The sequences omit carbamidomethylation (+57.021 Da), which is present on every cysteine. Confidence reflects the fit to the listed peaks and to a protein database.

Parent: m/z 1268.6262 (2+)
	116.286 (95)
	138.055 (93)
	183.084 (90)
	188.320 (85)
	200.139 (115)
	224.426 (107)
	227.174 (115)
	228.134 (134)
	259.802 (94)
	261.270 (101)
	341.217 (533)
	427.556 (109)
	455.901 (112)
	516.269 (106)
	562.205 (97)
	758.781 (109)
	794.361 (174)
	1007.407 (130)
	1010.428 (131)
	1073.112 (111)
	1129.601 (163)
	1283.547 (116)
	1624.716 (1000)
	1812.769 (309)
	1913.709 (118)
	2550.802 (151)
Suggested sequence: ILNIGNVSTPLMCLSESTNSTER
Posterior probability: 0.90
Could also be: nothing close
PTMs: only the fixed ones
Calculated mass: 2535.2309 Da
Precursor error: +2.7 ppm
Intensity explained: 52%
Protein: Leucine-rich repeat serine/threonine-protein kinase 2 (LRRK2, Q5S007)
Location: 2290-2312
Taxon: Homo sapiens
Observed mass: 2535.238 Da
Stretches of unproven order: I4-T9, P10-M12, C13-L14, S15-E16, S17-R23
Annotation:
	116.286 (95) = unknown
	138.055 (93) = unknown
	183.084 (90) = unknown
	188.320 (85) = unknown
	200.139 (115) = int. LN-CO
	224.426 (107) = unknown
	227.174 (115) = b2
	228.134 (134) = int. LN
	259.802 (94) = unknown
	261.270 (101) = unknown
	341.217 (533) = b3
	427.556 (109) = unknown
	455.901 (112) = unknown
	516.269 (106) = unknown
	562.205 (97) = unknown
	758.781 (109) = unknown
	794.361 (174) = y7
	1007.407 (130) = unknown
	1010.428 (131) = y9
	1073.112 (111) = unknown
	1129.601 (163) = unknown
	1283.547 (116) = y11
	1624.716 (1000) = y14
	1812.769 (309) = unknown
	1913.709 (118) = unknown
	2550.802 (151) = unknown

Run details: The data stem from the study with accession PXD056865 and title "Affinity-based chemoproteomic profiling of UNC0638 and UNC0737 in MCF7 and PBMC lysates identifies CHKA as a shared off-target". Species: Homo sapiens. Recorded for this sample: strain: peripheral blood mononuclear cells; material: whole cell lysate; extract: affinity pull-down on immobilised UNC0965 (biotinylated UNC0638). Enzyme used for proteolysis: trypsin. Instrument | Q Exactive. Charge deconvolution was applied to those fragments whose charge was readable.